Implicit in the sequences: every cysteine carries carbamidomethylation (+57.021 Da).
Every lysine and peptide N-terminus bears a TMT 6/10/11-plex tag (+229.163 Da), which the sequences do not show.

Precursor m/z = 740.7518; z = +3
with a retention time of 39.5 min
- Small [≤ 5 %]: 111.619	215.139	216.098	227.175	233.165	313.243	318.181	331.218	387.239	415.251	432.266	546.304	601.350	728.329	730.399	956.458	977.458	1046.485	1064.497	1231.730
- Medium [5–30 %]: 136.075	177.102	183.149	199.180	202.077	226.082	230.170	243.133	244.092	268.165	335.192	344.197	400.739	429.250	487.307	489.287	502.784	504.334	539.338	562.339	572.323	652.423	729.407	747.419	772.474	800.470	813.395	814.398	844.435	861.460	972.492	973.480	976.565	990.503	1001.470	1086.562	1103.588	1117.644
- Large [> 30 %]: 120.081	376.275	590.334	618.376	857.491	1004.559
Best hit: TTGTPIGFIIENENQK
Match probability: 90%
Chemical formula: C93[13C]8H164N22[15N]2O31
Error: +6.0 ppm
Bonds covered: 14 of 15
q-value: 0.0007
Neutral mass: 2219.234 Da
Residues whose order the peaks leave open: P5-I6
Ions assigned:
m/z 120.081: imm(F)
m/z 857.491: b7
m/z 1004.559: b8
m/z 590.334: b4
m/z 376.275: y1
m/z 618.376: y3
m/z 230.170: intact tag
m/z 861.460: y5
m/z 990.503: y6
m/z 800.470: b6
m/z 504.334: y2
m/z 1103.588: y7
m/z 1117.644: b9
m/z 976.565: a8
m/z 973.480: y6-NH3
m/z 747.419: y4
m/z 572.323: b4-H2O
m/z 244.092: internal EN
m/z 226.082: internal EN-H2O
m/z 268.165: internal PIG
m/z 844.435: y5-NH3
m/z 1086.562: y7-NH3
m/z 562.339: a4
m/z 489.287: b3
m/z 772.474: a6
m/z 729.407: y4-H2O
m/z 199.180: internal II-CO
m/z 243.133: internal IE
m/z 972.492: y6-H2O
m/z 487.307: y2-NH3
m/z 601.350: y3-NH3
m/z 730.399: y4-NH3
m/z 227.175: internal II
m/z 318.181: internal IGF
m/z 215.139: internal IE-CO
m/z 216.098: internal EN-CO
m/z 432.266: b2
m/z 331.218: b1

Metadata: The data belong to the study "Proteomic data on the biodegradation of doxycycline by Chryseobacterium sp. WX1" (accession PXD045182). Species sampled: Chryseobacterium sp. P567. Recorded for this sample: strain: WX1; material: cells; time: 24 h; medium: doxycycline degradation medium. The protease used was trypsin. The instrument in this experiment was Orbitrap Exploris 480; ions were fragmented by HCD.